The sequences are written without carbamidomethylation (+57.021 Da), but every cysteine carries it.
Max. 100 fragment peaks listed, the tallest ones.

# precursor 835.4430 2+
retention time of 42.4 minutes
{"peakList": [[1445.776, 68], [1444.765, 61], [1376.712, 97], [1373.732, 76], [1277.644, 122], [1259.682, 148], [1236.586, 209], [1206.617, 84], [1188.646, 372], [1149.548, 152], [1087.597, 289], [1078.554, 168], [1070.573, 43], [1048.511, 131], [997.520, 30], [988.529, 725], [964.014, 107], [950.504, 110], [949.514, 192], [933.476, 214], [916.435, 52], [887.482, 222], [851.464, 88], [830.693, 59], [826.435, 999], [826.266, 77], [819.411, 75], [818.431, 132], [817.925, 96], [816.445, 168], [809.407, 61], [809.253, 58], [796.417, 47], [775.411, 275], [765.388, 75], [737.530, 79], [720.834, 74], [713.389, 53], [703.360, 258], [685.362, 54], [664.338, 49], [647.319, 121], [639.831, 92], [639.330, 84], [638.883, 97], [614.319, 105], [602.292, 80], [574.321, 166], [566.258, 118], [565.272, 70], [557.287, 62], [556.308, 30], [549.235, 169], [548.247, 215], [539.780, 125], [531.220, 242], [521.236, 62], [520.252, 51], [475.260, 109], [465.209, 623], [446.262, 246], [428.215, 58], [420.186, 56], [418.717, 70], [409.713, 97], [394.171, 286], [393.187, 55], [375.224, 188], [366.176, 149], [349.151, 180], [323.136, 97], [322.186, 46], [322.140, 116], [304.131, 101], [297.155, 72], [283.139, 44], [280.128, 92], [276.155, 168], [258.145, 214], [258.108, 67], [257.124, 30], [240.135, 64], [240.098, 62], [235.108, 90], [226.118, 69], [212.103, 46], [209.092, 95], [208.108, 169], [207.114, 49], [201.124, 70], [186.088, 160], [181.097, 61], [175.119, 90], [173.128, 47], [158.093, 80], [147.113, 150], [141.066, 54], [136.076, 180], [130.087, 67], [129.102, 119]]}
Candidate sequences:
#1 QPANATVATIEQAVEK, probability 95%
PTMs: none | Formula: C71H120N20O26 | Monoisotopic mass: 1668.8683 Da | Mass error: +1.9 ppm | Bonds covered: 13 of 15 | Precursor neutral mass: 1668.871 Da
Peak identities: 826.435 precursor-H2O++ | 988.529 y9+ | 465.209 b5-NH3+ | 1188.646 y11+ | 1087.597 y10+ | 394.171 b4-NH3+ | 703.360 y6+ | 446.262 y4+ | 258.145 y2-H2O+ | 949.514 b10-H2O+ | 375.224 y3+ | 208.108 b2-H2O+ | 1078.554 b11-H2O+ | 276.155 y2+ | 816.445 y7+ | 574.321 y5+ | 186.088 int(AN) | 147.113 y1+ | 1259.682 y12+ | 1277.644 b13-H2O+ | 129.102 y1-H2O+ | 566.258 b6-NH3+ | 1376.712 b14-H2O+ | 209.092 b2-NH3+ | 280.128 b3-NH3+ | 1206.617 b12-H2O+ | 158.093 int(AN-CO) | 1373.732 y13+ | 297.155 b3+ | 565.272 b6-H2O+ | 201.124 int(TV) | 226.118 b2+ | 1445.776 y14+ isotope | 130.087 y1-NH3+ | 258.108 int(EQ) | 240.098 int(EQ-H2O) | 557.287 y5-NH3+ | 1444.765 y14+ | 428.215 int(EQAV) | 393.187 b4-H2O+ | 664.338 b7-H2O+ | 173.128 int(TV-CO) | 283.139 int(PAN) | 1070.573 y10-NH3+ | 556.308 y5-H2O+ | 257.124 int(ANA)

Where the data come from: The digest was prepared with trypsin. Peptides were fragmented with HCD and the spectra were recorded on Q Exactive HF.